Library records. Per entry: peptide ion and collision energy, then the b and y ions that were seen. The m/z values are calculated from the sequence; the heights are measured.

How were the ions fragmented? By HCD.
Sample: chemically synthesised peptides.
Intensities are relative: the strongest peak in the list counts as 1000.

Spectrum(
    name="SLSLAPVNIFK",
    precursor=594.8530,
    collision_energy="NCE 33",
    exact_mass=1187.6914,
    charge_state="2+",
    msms=[
    (147.113, 30, "y1"),
    (201.123, 530, "b2"),
    (288.155, 220, "b3"),
    (294.181, 70, "y2"),
    (359.218, 90, "y6 2+"),
    (394.737, 60, "y7 2+"),
    (401.239, 30, "b4"),
    (407.265, 40, "y3"),
    (472.277, 30, "b5"),
    (521.308, 130, "y4"),
    (620.377, 40, "y5"),
    (717.429, 1000, "y6"),
    (788.466, 570, "y7"),
    (901.551, 170, "y8"),
    (988.583, 500, "y9")
]
)

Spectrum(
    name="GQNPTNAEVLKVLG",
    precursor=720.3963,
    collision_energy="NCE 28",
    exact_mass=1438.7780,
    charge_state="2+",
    msms=[
    (186.087, 1000, "b2"),
    (189.123, 250, "y2"),
    (288.192, 110, "y3"),
    (300.130, 470, "b3"),
    (397.183, 20, "b4"),
    (416.287, 350, "y4"),
    (498.231, 50, "b5"),
    (529.371, 190, "y5"),
    (570.835, 450, "y11 2+"),
    (626.338, 270, "b12 2+"),
    (627.856, 290, "y12 2+"),
    (628.439, 60, "y6"),
    (682.880, 230, "b13 2+"),
    (757.482, 150, "y7"),
    (812.353, 50, "b8"),
    (828.519, 130, "y8"),
    (911.422, 100, "b9"),
    (942.562, 150, "y9"),
    (1024.506, 200, "b10"),
    (1043.609, 80, "y10"),
    (1140.662, 680, "y11"),
    (1152.601, 60, "b11"),
    (1251.669, 170, "b12"),
    (1254.705, 270, "y12")
]
)

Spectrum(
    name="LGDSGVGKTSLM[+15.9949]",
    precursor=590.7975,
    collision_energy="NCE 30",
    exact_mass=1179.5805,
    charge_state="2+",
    msms=[
    (166.053, 530, "y1"),
    (171.113, 210, "b2"),
    (279.137, 120, "y2"),
    (286.140, 310, "b3"),
    (366.169, 30, "y3"),
    (373.172, 110, "b4"),
    (430.193, 100, "b5"),
    (467.217, 80, "y4"),
    (529.262, 110, "b6"),
    (595.312, 100, "y5"),
    (652.333, 1000, "y6"),
    (714.378, 50, "b8"),
    (751.402, 200, "y7"),
    (808.423, 380, "y8"),
    (815.426, 40, "b9"),
    (895.455, 240, "y9"),
    (902.458, 120, "b10"),
    (1010.482, 120, "y10"),
    (1015.542, 130, "b11"),
    (1067.504, 260, "y11")
]
)

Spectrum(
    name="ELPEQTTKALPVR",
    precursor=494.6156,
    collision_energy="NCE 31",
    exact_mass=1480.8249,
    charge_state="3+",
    msms=[
    (175.119, 120, "y1"),
    (186.124, 20, "y3 2+"),
    (243.134, 70, "b2"),
    (342.232, 10, "y6 2+"),
    (371.240, 280, "y3"),
    (443.279, 30, "y8 2+"),
    (484.324, 80, "y4"),
    (507.309, 120, "y9 2+"),
    (555.361, 180, "y5"),
    (571.830, 190, "y10 2+"),
    (620.356, 1000, "y11 2+"),
    (683.456, 50, "y6"),
    (784.504, 50, "y7"),
    (885.552, 60, "y8"),
    (1013.610, 30, "y9")
]
)

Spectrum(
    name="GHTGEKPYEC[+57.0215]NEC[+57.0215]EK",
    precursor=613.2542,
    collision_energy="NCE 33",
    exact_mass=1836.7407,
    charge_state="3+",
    msms=[
    (147.113, 150, "y1"),
    (195.088, 1000, "b2"),
    (276.155, 60, "y2"),
    (296.135, 170, "b3"),
    (353.157, 10, "b4"),
    (354.177, 20, "b7 2+"),
    (420.155, 20, "y6 2+"),
    (435.709, 20, "b8 2+"),
    (436.186, 140, "y3"),
    (482.199, 60, "b5"),
    (500.230, 30, "b9 2+"),
    (565.229, 50, "y4"),
    (580.245, 10, "b10 2+"),
    (610.294, 40, "b6"),
    (614.734, 150, "y9 2+"),
    (637.267, 30, "b11 2+"),
    (678.782, 140, "y10 2+"),
    (679.272, 160, "y5"),
    (701.788, 30, "b12 2+"),
    (743.303, 20, "y11 2+"),
    (771.814, 140, "y12 2+"),
    (781.804, 10, "b13 2+"),
    (822.337, 410, "y13 2+"),
    (839.302, 150, "y6"),
    (846.325, 10, "b14 2+"),
    (968.345, 140, "y7"),
    (999.453, 10, "b9"),
    (1131.408, 90, "y8"),
    (1228.461, 340, "y9")
]
)

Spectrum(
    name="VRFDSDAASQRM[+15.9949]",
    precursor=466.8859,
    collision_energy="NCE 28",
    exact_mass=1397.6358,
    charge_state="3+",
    msms=[
    (166.053, 60, "y1"),
    (225.610, 20, "y3 2+"),
    (256.177, 50, "b2"),
    (259.640, 20, "b4 2+"),
    (269.126, 180, "y4 2+"),
    (303.156, 30, "b5 2+"),
    (304.645, 110, "y5 2+"),
    (322.154, 100, "y2"),
    (340.163, 20, "y6 2+"),
    (360.669, 150, "b6 2+"),
    (396.188, 110, "b7 2+"),
    (431.706, 20, "b8 2+"),
    (450.213, 250, "y3"),
    (475.222, 20, "b9 2+"),
    (518.272, 110, "b4"),
    (537.245, 1000, "y4"),
    (539.252, 20, "b10 2+"),
    (605.304, 100, "b5"),
    (608.282, 380, "y5"),
    (617.302, 30, "b11 2+"),
    (679.319, 70, "y6"),
    (720.331, 740, "b6"),
    (791.368, 530, "b7"),
    (862.405, 100, "b8")
]
)

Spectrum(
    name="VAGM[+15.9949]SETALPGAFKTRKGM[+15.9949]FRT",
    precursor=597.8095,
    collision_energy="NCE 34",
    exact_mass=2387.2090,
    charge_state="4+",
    msms=[
    (120.066, 30, "y1"),
    (171.113, 110, "b2"),
    (228.134, 80, "b3"),
    (375.170, 30, "b4"),
    (453.584, 20, "y11 3+"),
    (472.591, 30, "y12 3+"),
    (504.942, 480, "y13 3+"),
    (506.771, 30, "y8 2+"),
    (542.636, 20, "y14 3+"),
    (570.819, 40, "y9 2+"),
    (591.244, 20, "b6"),
    (599.998, 10, "y16 3+"),
    (644.353, 70, "y10 2+"),
    (679.872, 50, "y11 2+"),
    (692.292, 30, "b7"),
    (708.382, 220, "y12 2+"),
    (755.387, 10, "y6"),
    (756.909, 1000, "y13 2+"),
    (763.329, 70, "b8"),
    (813.451, 90, "y14 2+"),
    (848.969, 80, "y15 2+"),
    (899.493, 90, "y16 2+"),
    (964.015, 30, "y17 2+"),
    (1007.531, 50, "y18 2+")
]
)

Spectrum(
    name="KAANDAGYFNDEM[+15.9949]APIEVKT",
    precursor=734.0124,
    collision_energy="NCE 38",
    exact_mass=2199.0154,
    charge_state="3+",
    msms=[
    (120.066, 93, "y1"),
    (200.139, 70, "b2"),
    (248.160, 1000, "y2"),
    (271.176, 116, "b3"),
    (286.145, 23, "b6 2+"),
    (343.708, 116, "y6 2+"),
    (347.229, 279, "y3"),
    (385.219, 70, "b4"),
    (476.271, 233, "y4"),
    (500.246, 209, "b5"),
    (571.283, 116, "b6"),
    (584.257, 70, "b11 2+"),
    (589.356, 47, "y5"),
    (628.305, 419, "b7"),
    (686.408, 326, "y6"),
    (757.445, 163, "y7"),
    (791.368, 581, "b8"),
    (904.481, 47, "y8"),
    (938.437, 163, "b9"),
    (1052.480, 47, "b10"),
    (1167.506, 70, "b11")
]
)